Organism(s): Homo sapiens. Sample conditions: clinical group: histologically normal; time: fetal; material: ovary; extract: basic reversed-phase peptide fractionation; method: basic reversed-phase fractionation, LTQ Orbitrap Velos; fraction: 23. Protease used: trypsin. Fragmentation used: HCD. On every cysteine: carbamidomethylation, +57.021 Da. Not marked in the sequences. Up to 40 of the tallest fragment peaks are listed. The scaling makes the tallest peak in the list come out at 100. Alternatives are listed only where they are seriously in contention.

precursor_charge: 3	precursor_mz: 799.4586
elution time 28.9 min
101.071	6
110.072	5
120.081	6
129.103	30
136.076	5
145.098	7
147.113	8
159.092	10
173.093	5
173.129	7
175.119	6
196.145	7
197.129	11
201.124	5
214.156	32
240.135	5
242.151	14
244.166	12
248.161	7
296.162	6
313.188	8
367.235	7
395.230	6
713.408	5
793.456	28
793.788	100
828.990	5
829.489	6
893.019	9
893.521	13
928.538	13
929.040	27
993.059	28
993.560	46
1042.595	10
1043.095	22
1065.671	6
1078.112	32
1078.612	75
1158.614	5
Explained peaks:
- 101.071: a1
- 145.098: internal-AT-CO
- 173.093: internal-AT
- 173.129: internal-TV-CO
- 175.119: y1
- 201.124: internal-TV
- 214.156: a2
- 242.151: b2
- 296.162: b3-NH3
- 313.188: b3
- 395.230: b4-NH3
- 793.456: parent-H2O³⁺
- 793.788: parent-NH3³⁺
- 828.990: y14²⁺
- 829.489: y14²⁺ 13C
- 893.019: y15²⁺
- 893.521: y15²⁺ 13C
- 928.538: y16²⁺
- 929.040: y16²⁺ 13C
- 993.059: y17²⁺
- 993.560: y17²⁺ 13C
- 1042.595: y18²⁺
- 1043.095: y18²⁺ 13C
- 1078.112: y19²⁺
- 1078.612: y19²⁺ 13C
Proposed peptide: QIAVEAQEILRTDKELIATVR
Reliability: 90%
Theoretical neutral mass: 2395.3435 Da | Matched intensity: 80%